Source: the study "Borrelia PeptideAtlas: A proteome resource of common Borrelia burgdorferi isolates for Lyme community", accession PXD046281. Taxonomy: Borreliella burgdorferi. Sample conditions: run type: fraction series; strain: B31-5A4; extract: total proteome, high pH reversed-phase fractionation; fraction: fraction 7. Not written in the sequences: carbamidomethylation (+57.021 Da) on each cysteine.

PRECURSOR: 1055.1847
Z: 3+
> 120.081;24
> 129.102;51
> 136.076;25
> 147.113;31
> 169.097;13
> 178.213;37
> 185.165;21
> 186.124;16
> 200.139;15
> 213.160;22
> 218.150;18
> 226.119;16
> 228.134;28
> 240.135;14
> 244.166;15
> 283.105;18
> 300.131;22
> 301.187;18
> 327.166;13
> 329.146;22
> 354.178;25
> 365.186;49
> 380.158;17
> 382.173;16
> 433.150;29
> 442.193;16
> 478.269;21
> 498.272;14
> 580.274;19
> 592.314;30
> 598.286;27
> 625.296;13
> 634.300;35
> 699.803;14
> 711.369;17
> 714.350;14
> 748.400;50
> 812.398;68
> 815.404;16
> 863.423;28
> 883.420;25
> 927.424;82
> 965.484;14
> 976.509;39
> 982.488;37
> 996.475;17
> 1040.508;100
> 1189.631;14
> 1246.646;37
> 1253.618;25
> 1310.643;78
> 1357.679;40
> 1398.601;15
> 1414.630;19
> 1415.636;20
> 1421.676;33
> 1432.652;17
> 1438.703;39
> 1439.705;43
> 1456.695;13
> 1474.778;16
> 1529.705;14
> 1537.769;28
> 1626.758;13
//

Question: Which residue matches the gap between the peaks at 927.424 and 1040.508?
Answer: For a gap of 113.084, the match is leucine or isoleucine (L/I), with residue mass 113.084.

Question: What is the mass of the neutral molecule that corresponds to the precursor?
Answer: 3162.532 Da = 3 × (m/z − 1.00728).

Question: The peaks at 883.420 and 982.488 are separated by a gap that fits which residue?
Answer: The difference is 99.068, which corresponds to valine (V), residue mass 99.068.

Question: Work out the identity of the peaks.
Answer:
ion	m/z
y1 +K	147.11
y2 +A	218.15
y3 +M[Oxidation]	365.19
y4 +I	478.27
y5 +N	592.31
y7 +GY	812.40
y8 +D	927.42
y9 +L	1040.51
y11 +NV	1253.62
y12 +G	1310.64
y13 +Q	1438.70
y14 +V	1537.77
b4	329.15
b7 +PAT	598.29
b10 +GDI	883.42
b11 +V	982.49
b15	1414.63
y1-H2O	129.10
y2-H2O	200.14
y3-CH4SO	301.19
y7-CH4SO	748.40
y8-CH4SO	863.42
y9-CH4SO	976.51
y11-CH4SO	1189.63
y12-CH4SO	1246.65
y13-NH3	1421.68
b7-H2O	580.27
internal PA	169.10
internal IV-CO	185.17
internal IV	213.16
internal GPA	226.12
internal VQ	228.13
internal QGN	300.13
internal GPAT	327.17
internal NNGM[Oxidation]	433.15
internal PATGD	442.19
Y immonium	136.08
b15 13C	1415.64
y13 13C	1439.71

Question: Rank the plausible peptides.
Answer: GDVGPATGDIVNNGM[Oxidation]VLVQGNVLDGYNIM[Oxidation]AK (0.99)